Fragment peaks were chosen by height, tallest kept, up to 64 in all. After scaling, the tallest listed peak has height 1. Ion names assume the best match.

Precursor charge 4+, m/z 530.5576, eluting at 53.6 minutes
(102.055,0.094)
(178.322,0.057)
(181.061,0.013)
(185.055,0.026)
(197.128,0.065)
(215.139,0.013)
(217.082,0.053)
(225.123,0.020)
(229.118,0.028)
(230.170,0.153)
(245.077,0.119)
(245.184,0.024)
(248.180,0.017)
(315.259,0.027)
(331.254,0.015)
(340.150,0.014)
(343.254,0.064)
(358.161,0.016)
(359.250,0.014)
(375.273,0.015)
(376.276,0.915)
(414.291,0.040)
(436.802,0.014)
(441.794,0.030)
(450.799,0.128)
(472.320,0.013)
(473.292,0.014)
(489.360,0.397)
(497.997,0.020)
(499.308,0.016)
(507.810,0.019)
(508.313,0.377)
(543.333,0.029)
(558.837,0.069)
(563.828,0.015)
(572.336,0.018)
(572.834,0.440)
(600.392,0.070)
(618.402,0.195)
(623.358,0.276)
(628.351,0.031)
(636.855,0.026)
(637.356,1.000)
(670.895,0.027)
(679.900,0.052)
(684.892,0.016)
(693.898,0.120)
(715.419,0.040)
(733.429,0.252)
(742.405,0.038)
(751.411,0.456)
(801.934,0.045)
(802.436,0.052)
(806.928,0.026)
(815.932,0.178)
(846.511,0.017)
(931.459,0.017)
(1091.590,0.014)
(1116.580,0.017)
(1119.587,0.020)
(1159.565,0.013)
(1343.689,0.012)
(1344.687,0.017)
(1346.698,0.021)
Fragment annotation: 637.356 [b7++] | 376.276 [y1] | 751.411 [b9++] | 572.834 [b6++] | 489.360 [y2] | 508.313 [b5++] | 733.429 [y4] | 618.402 [y3] | 815.932 [b10++] | 230.170 [cleaved tag] | 450.799 [b4++] | 693.898 [b8++] | 245.077 [internal DE] | 102.055 [immonium E] | 600.392 [y3-H2O] | 343.254 [b1] | 217.082 [internal DE-CO] | 715.419 [y4-H2O] | 414.291 [b2] | 742.405 [b9-H2O++] | 628.351 [b7-H2O++] | 441.794 [b4-H2O++] | 543.333 [b3] | 229.118 [internal ID] | 315.259 [a1] | 806.928 [b10-H2O++] | 245.184 [y2++] | 846.511 [y5] | 499.308 [b5-H2O++] | 684.892 [b8-H2O++] | 358.161 [internal EID] | 563.828 [b6-H2O++] | 340.150 [internal EID-H2O] | 359.250 [y1-NH3] | 473.292 [internal K[+229.1629]D]
Call: [+229.1629]-IAEK[+229.1629]DEEIDQ[+0.9840]LK[+229.1629]
Posterior probability: 99%
Precursor error: -0.7 ppm | Explained intensity: 84% | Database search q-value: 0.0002

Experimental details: Source organism: Mus musculus. The sample: strain: C57BL/6J; material: quadriceps muscle; extract: TiO2 phosphopeptide enrichment (acetyl-lysine flow-through); sex: female; mixed groups: young, aged, aged + Corylin, pooled reference. The protease used was trypsin. Instrument | Orbitrap Fusion Lumos.